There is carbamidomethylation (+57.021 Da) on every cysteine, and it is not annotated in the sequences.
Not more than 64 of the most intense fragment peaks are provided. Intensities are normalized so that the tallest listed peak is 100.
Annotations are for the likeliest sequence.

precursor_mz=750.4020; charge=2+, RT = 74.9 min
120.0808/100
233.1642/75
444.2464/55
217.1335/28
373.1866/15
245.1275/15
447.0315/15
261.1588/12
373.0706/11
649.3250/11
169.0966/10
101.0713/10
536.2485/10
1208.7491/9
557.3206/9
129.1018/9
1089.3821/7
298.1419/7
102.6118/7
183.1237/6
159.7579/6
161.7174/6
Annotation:
120.08 immonium F
233.16 a2
444.25 y4
217.13 int. FP-CO
373.19 int. PFQ
245.13 int. FP
261.16 b2
169.10 int. PA
101.07 immonium Q
536.25 int. PFQY
557.32 y5
129.10 y1-H2O
298.14 int. PAE
Call: FLFPFQYLPAEK (prob. 90%)
Calculated monoisotopic mass: 1498.7860 Da
Share of listed intensity explained: 82%
Cleavages seen: 3 of 11
Protein: Fer-1-like protein 6 (FER1L6, Q2WGJ9)
Protein positions: 1657-1668
Organism: Homo sapiens
Measured neutral mass: 1498.789 Da
Residues whose order the peaks leave open: F1-L2, F3-Y7, P9-K12

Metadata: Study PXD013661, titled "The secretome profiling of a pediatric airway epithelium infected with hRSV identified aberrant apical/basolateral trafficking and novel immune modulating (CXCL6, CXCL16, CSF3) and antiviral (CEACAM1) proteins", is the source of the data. Sample organism: Homo sapiens. The sample: material: well-differentiated pediatric bronchial epithelial cell culture secretome; time: 96 hours post-infection. Protein cleavage by trypsin. These are HCD spectra acquired on Q Exactive.